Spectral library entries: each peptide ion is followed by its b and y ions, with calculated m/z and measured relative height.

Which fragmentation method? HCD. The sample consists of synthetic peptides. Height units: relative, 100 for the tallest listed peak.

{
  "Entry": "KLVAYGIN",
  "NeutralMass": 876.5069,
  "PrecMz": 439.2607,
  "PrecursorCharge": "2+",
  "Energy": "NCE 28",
  "peak_list": {"133.061": [100, "y1"], "242.186": [4, "b2"], "246.145": [4, "y2"], "303.166": [3, "y3"], "341.255": [11, "b3"], "412.292": [9, "b4"], "466.230": [2, "y4"], "575.355": [12, "b5"], "632.377": [50, "b6"], "636.335": [4, "y6"], "745.461": [40, "b7"], "749.419": [2, "y7"]}
}

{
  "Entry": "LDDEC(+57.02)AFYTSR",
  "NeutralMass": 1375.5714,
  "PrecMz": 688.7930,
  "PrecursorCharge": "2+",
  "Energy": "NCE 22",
  "peak_list": {"175.119": [7, "y1"], "229.118": [46, "b2"], "262.151": [28, "y2"], "344.145": [37, "b3"], "363.199": [68, "y3"], "452.703": [9, "y7^2"], "473.188": [37, "b4"], "517.224": [4, "y8^2"], "526.262": [100, "y4"], "574.737": [21, "y9^2"], "632.251": [6, "y10^2"], "633.218": [22, "b5"], "673.330": [93, "y5"], "704.256": [22, "b6"], "744.367": [76, "y6"], "851.324": [17, "b7"], "904.398": [67, "y7"], "1014.387": [8, "b8"], "1033.441": [18, "y8"], "1115.435": [3, "b9"], "1148.468": [40, "y9"], "1263.495": [19, "y10"]}
}

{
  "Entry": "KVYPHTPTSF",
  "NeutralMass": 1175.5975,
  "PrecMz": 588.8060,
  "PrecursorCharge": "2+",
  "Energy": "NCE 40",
  "peak_list": {"166.086": [100, "y1"], "228.171": [16, "b2"], "253.118": [68, "y2"], "313.176": [22, "b5^2"], "354.166": [14, "y3"], "363.700": [11, "b6^2"], "391.234": [27, "b3"], "451.219": [59, "y4"], "488.287": [5, "b4"], "552.266": [24, "y5"], "625.346": [11, "b5"], "689.325": [11, "y6"], "726.393": [11, "b6"], "786.378": [14, "y7"], "949.441": [5, "y8"]}
}

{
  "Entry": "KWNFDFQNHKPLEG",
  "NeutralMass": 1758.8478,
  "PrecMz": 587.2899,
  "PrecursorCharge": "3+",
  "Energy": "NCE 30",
  "peak_list": {"205.082": [17, "y2"], "315.182": [17, "b2"], "318.166": [9, "y3"], "340.690": [23, "y6^2"], "346.164": [11, "b5^2"], "397.711": [14, "y7^2"], "415.219": [69, "y4"], "429.224": [11, "b3"], "461.741": [6, "y8^2"], "535.275": [57, "y9^2"], "543.314": [49, "y5"], "592.788": [14, "y10^2"], "609.278": [14, "b9^2"], "666.323": [31, "y11^2"], "673.325": [40, "b10^2"], "680.373": [26, "y6"], "691.320": [86, "b5"], "721.852": [9, "b11^2"], "723.344": [97, "y12^2"], "778.394": [31, "b12^2"], "794.416": [29, "y7"], "816.384": [100, "y13^2"], "838.388": [20, "b6"], "842.915": [6, "b13^2"], "922.474": [6, "y8"], "966.447": [9, "b7"], "1069.542": [6, "y9"], "1080.490": [9, "b8"], "1184.569": [11, "y10"], "1217.549": [14, "b9"], "1331.638": [3, "y11"]}
}

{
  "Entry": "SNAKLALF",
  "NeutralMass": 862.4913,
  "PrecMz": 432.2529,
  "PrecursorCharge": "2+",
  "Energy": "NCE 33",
  "peak_list": {"166.086": [100, "y1"], "202.082": [22, "b2"], "273.119": [9, "b3"], "279.170": [11, "y2"], "514.298": [12, "b5"], "585.336": [48, "b6"], "662.424": [16, "y6"], "698.420": [20, "b7"]}
}

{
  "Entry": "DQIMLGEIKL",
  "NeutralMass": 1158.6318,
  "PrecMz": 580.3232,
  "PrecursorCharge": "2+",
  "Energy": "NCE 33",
  "peak_list": {"132.102": [16, "y1"], "244.093": [100, "b2"], "260.197": [27, "y2"], "357.177": [29, "b3"], "373.281": [13, "y3"], "488.217": [4, "b4"], "502.324": [2, "y4"], "559.345": [20, "y5"], "601.301": [2, "b5"], "672.429": [17, "y6"], "803.470": [31, "y7"], "916.554": [20, "y8"]}
}